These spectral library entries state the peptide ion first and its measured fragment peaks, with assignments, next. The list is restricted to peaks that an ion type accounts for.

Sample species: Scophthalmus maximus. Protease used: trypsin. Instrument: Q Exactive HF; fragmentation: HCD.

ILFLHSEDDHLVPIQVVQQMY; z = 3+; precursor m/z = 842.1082
1419.730[100] (b12)
879.466[98] (b15^2)
120.081[96] (immonium F)
929.001[80] (b16^2)
136.076[71] (immonium Y)
339.203[55] (int(PIQ))
710.370[43] (b12^2)
815.428[42] (b14^2)
182.081[42] (y1)
110.071[37] (immonium H)
438.271[33] (int(VPIQ))
604.296[31] (b10^2)
978.529[31] (b17^2)
313.122[30] (y2)
660.833[29] (b11^2)
183.150[26] (int(PI-CO))
1106.580[23] (b19^2)
1320.663[21] (b11)
537.340[19] (int(PIQVV))
1042.576[19] (b18^2)
228.135[18] (int(QV))
257.126[18] (int(QQ))
665.398[17] (int(PIQVVQ))
423.170[17] (y3-H2O)
1207.590[17] (b10)
199.181[14] (a2)
200.139[13] (int(QV-CO))
955.490[12] (b8)
227.177[12] (b2)
211.145[12] (int(PI))
197.129[11] (int(VP))
242.151[11] (int(IQ))
776.403[11] (y13-H2O^2)
How sure: good, 90%

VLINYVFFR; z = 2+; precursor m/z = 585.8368
845.430[100] (y6)
958.514[92] (y7)
185.165[78] (a2)
213.160[60] (b2)
120.081[52] (immonium F)
731.387[41] (y5)
568.325[28] (y4)
175.119[20] (y1)
469.256[19] (y3)
228.134[12] (int(IN))
199.180[11] (int(LI-CO))
136.076[8] (immonium Y)
828.404[8] (y6-NH3)
227.175[6] (int(LI))
941.492[5] (y7-NH3)
322.188[5] (y2)
278.113[4] (int(NY))
200.140[3] (int(IN-CO))
452.229[3] (y3-NH3)
326.244[3] (b3)
391.197[3] (int(INY))
341.219[3] (int(LIN))
250.120[2] (int(NY-CO))
305.162[2] (y2-NH3)
How sure: firm, 99%

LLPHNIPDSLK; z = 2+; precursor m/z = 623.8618
510.777[100] (y9^2)
199.180[39] (a2)
462.249[35] (int(LPHN))
129.102[30] (y1-H2O)
1020.549[26] (y9)
147.113[24] (y1)
786.440[22] (y7)
110.071[19] (immonium H)
227.176[15] (b2)
559.314[14] (y5)
130.086[11] (y1-NH3)
923.496[10] (y8)
672.392[6] (y6)
347.228[6] (y3)
567.313[5] (y10^2)
501.771[5] (y9-H2O^2)
How sure: firm, 99%

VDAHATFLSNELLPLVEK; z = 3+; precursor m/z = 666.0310
585.362[100] (y5)
698.444[49] (y6)
120.081[37] (immonium F)
811.534[32] (y7)
742.349[30] (b7)
855.433[28] (b8)
147.113[22] (y1)
942.466[21] (b9)
1185.552[20] (b11)
129.102[18] (y1-H2O)
593.278[18] (b11^2)
201.123[17] (int(LS))
375.223[17] (y3)
215.139[16] (int(EL-CO))
724.338[16] (b7-H2O)
211.144[16] (int(LP))
924.461[14] (b9-H2O)
940.580[14] (y8)
110.071[14] (immonium H)
439.258[12] (int(PLVE))
595.284[12] (b6)
229.119[12] (int(VE))
293.184[12] (y5^2)
233.166[11] (int(FL-CO))
243.132[10] (int(EL))
244.093[10] (int(NE))
310.213[10] (int(PLV))
183.149[9] (int(LP-CO))
494.233[9] (b5)
1056.511[9] (b10)
199.180[9] (int(LL-CO))
202.082[8] (int(SN))
276.156[8] (y2)
130.086[7] (y1-NH3)
331.125[7] (int(SNE))
1054.615[7] (y9)
261.160[7] (int(FL))
258.146[7] (a3)
1298.639[6] (b12)
1141.640[6] (y10)
714.355[6] (a7)
827.445[6] (a8)
216.099[6] (int(NE-CO))
1282.623[6] (b12-NH3 13C)
471.739[6] (b9^2)
1281.621[5] (b12-NH3)
423.199[5] (b4)
226.083[5] (int(NE-H2O))
584.766[4] (b11-NH3^2)
227.176[4] (int(LL))
837.435[4] (b8-H2O)
584.277[4] (b11-H2O^2)
How sure: firm, 99%